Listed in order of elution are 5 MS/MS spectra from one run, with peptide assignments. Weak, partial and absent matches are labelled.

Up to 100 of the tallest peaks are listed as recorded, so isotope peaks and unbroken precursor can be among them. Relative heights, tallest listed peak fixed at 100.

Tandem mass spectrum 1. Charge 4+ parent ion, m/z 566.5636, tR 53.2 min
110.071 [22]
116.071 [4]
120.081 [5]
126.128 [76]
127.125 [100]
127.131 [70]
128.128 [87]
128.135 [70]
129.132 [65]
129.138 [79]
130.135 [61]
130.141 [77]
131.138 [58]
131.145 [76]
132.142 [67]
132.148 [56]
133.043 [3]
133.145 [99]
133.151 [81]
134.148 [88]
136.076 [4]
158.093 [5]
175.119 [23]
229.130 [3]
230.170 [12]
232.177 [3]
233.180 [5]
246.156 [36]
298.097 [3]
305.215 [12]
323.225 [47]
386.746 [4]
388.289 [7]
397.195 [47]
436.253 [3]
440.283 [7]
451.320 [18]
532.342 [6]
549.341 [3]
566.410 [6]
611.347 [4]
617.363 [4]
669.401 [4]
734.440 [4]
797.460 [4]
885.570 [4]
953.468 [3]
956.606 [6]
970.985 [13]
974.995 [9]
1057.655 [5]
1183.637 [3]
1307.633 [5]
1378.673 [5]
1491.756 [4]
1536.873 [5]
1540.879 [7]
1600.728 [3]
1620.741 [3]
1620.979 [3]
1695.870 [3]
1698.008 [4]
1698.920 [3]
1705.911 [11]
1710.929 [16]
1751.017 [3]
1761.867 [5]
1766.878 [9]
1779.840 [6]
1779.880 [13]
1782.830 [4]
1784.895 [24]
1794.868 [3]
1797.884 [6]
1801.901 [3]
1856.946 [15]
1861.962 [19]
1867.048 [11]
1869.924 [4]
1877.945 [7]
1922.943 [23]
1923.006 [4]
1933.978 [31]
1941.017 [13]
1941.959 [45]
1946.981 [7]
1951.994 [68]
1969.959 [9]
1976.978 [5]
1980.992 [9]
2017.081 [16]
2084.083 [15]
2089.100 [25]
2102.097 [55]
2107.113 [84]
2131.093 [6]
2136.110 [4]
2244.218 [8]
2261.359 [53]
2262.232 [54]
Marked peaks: none
Match: unidentified

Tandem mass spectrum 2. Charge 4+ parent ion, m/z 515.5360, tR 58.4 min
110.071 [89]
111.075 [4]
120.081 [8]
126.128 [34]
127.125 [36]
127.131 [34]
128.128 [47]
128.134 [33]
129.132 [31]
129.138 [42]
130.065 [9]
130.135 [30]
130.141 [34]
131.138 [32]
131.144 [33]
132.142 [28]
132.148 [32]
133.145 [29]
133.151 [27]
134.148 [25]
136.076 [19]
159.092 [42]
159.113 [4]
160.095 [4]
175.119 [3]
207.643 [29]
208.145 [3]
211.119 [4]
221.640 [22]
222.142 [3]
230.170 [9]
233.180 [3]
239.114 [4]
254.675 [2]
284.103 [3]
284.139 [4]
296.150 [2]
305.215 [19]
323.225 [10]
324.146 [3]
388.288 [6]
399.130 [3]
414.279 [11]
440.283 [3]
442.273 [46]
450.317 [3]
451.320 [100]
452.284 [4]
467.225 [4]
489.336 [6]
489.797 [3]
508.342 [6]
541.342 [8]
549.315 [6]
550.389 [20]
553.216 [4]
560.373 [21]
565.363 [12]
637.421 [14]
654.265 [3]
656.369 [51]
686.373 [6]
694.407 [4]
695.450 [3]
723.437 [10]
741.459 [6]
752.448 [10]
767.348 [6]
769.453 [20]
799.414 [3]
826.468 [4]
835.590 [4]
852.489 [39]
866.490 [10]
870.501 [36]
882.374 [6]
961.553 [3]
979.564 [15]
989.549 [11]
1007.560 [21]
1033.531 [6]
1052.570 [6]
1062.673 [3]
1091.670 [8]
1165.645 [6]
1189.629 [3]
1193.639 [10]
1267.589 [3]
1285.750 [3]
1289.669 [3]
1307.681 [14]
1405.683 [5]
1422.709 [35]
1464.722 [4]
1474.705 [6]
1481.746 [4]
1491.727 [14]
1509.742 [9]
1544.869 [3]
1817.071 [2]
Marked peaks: none
Match: not identified

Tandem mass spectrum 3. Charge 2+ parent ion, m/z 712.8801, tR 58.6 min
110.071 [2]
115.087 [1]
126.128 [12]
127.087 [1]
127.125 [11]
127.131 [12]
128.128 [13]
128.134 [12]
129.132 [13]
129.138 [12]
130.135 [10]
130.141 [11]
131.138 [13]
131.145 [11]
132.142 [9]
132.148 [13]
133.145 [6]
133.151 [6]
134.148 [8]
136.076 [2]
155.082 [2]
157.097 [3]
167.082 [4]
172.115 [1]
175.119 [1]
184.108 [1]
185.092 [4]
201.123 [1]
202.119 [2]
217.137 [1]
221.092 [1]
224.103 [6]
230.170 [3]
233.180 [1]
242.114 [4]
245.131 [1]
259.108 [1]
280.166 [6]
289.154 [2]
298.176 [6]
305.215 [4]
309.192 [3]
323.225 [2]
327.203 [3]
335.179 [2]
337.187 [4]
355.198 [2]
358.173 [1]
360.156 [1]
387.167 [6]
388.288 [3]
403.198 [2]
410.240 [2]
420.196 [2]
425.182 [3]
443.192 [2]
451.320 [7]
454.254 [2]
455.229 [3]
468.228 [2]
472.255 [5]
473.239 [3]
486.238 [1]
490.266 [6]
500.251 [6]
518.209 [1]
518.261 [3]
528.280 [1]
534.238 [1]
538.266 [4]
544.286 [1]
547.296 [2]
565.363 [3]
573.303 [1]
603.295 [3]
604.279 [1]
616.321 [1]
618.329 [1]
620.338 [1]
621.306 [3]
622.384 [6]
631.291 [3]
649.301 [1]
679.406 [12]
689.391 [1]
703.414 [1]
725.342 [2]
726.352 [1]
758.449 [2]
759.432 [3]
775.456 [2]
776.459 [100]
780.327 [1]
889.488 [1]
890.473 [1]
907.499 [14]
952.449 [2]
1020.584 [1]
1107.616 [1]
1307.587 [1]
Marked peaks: none
Match: unidentified

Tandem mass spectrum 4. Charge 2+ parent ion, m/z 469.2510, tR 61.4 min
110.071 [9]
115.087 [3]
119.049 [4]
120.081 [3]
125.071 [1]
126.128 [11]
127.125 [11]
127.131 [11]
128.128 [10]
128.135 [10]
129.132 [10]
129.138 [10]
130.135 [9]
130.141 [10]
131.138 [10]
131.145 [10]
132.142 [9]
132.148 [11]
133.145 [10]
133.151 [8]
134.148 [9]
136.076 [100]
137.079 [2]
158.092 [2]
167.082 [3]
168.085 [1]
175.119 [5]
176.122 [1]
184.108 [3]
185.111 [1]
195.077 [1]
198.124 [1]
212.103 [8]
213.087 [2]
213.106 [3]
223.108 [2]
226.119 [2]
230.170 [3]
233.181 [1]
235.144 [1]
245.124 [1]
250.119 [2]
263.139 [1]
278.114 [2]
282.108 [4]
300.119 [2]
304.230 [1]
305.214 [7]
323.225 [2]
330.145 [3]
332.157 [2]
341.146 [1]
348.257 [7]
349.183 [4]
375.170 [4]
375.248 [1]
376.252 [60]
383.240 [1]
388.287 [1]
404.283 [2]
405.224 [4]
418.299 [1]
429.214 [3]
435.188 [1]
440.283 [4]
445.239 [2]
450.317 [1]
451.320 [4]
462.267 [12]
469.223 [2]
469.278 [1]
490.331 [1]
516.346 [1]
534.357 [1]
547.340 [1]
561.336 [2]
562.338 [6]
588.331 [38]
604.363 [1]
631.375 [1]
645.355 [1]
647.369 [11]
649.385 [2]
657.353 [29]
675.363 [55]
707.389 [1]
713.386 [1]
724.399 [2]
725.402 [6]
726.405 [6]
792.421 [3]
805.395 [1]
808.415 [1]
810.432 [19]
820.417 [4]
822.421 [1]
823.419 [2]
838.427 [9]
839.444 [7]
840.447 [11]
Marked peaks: none
Match: no confident match

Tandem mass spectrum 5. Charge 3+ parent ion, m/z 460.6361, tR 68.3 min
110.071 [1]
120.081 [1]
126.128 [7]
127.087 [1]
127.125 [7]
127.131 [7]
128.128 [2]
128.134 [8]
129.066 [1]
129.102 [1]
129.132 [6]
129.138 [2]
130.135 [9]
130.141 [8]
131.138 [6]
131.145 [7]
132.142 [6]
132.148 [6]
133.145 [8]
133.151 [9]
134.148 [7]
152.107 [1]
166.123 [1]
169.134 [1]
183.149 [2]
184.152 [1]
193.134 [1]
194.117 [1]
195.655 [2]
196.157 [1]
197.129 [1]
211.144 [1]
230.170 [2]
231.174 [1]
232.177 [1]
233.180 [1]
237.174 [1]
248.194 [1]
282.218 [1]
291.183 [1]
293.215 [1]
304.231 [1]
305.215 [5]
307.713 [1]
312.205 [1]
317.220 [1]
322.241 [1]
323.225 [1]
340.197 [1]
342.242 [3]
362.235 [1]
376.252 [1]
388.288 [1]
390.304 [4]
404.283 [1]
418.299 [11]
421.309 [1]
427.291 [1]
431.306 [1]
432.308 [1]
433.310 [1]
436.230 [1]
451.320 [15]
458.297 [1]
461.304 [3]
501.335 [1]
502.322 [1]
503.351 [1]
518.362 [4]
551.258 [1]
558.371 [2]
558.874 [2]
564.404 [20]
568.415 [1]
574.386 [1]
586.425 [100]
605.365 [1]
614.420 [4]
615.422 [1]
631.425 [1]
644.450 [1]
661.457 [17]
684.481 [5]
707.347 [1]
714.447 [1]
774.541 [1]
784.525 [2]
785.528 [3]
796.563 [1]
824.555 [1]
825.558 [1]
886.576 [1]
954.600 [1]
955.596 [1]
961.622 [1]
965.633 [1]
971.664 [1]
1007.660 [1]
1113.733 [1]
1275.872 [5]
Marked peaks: none
Match: none found

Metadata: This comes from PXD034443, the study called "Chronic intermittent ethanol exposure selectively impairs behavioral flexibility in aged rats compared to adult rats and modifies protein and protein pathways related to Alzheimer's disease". The sample under study is from Rattus norvegicus. The sample: material: hippocampus; time: young adult (8 weeks old at start); tmt mix: ethanol gavage and water gavage rats; fraction: 3. Peptides were generated by digestion with trypsin. These spectra were measured on Q Exactive HF.